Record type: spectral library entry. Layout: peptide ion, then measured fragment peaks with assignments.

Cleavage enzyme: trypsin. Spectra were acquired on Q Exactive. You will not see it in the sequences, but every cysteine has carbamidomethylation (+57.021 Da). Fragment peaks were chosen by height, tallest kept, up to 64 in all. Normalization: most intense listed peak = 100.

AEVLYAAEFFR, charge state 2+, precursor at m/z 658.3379
136.076 (28) imm. Y
147.112 (12)
155.081 (11)
157.133 (10)
173.092 (35) a2
175.119 (41) y1
183.149 (11)
185.128 (10)
185.165 (20) int. VL-CO
199.180 (13)
201.087 (100) b2
201.123 (14) int. EV-CO
213.160 (16) int. VL
215.139 (13)
227.175 (11)
229.118 (10) int. EV
235.107 (9) int. YA
244.129 (17)
258.144 (10)
300.155 (59) b3
302.772 (12)
305.160 (9) y2-NH3
312.154 (3)
316.149 (3)
322.186 (3) y2
329.182 (3)
348.192 (3) int. LYA
364.148 (3)
405.217 (2)
410.274 (2)
413.239 (9) b4
435.189 (2) int. YAAE
452.227 (2)
469.258 (16) y3
473.280 (2)
515.332 (2)
592.229 (3)
598.297 (11) y4
613.401 (3)
633.313 (8)
669.333 (31) y5
740.371 (56) y6
746.396 (3)
755.402 (3)
758.427 (6)
768.495 (3)
845.461 (7)
859.399 (3)
886.412 (7) y7-NH3
903.434 (94) y7
904.341 (4)
912.499 (4)
916.498 (9)
972.489 (8)
999.498 (2) y8-NH3
1016.519 (50) y8
1115.586 (17) y9
Est. probability: 99%

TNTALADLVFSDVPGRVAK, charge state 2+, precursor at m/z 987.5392
136.076 (50)
147.113 (8) y1
171.113 (8) int. VA
173.092 (8) int. TA
173.128 (7)
175.119 (43)
183.149 (15)
185.129 (7) int. AL
187.108 (8)
197.129 (13) int. VP
201.124 (15) y2-NH3
211.144 (15)
213.087 (7)
215.139 (16)
216.097 (42) b2
229.118 (8) int. DL
242.150 (8)
244.092 (7)
272.172 (8)
299.135 (28) b3-H2O
300.155 (13) int. LAD
302.763 (6)
302.781 (7)
317.145 (25) b3
339.080 (5)
352.161 (5)
353.145 (8)
355.161 (7)
370.172 (34) b4-H2O
388.182 (12) b4
424.185 (4)
440.214 (4)
456.246 (5) y9-NH3++
483.256 (20) b5-H2O
496.275 (5)
501.266 (6) b5
554.294 (8) b6-H2O
607.317 (5)
624.336 (14)
627.393 (68) y6
669.320 (14) b7-H2O
670.308 (5) b7-NH3
687.332 (15) b7
726.462 (62) y7
739.364 (14)
782.406 (7) b8-H2O
784.393 (5)
800.417 (15) b8
802.421 (5)
841.488 (14) y8
882.456 (8) b9-NH3
899.481 (5) b9
928.523 (34) y9
947.496 (7)
1046.560 (7) b10
1058.558 (5) y10-NH3
1075.589 (100) y10
1158.596 (5)
1174.659 (50) y11
1287.743 (31) y12
1345.721 (6)
1402.770 (36) y13
1473.809 (53) y14
1586.886 (24) y15
Est. probability: 99%

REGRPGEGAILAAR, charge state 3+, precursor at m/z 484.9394
130.086 (18)
136.075 (49)
141.102 (8)
143.118 (17)
147.112 (19)
158.092 (16) y1-NH3
159.113 (17)
173.128 (7)
175.119 (100) y1
186.123 (7)
201.123 (5)
215.105 (30)
215.119 (29)
226.117 (5)
229.129 (7) y2-NH3
246.156 (8) y2
250.140 (8) b4++
260.196 (5)
272.171 (17)
274.186 (19)
302.766 (5)
317.192 (8) y3
452.224 (7)
457.251 (7)
479.262 (41) precursor-NH3+++
512.269 (17) b10++
543.362 (9) y5
553.270 (6)
567.300 (5)
568.810 (22) b11++
575.314 (5)
575.776 (6)
584.332 (10) y12++
604.329 (27) b12++
625.849 (5)
639.848 (7) b13++
648.855 (16) y13++
671.418 (9) y7
697.378 (17)
954.534 (15) y10
1321.932 (7)
Est. probability: 99%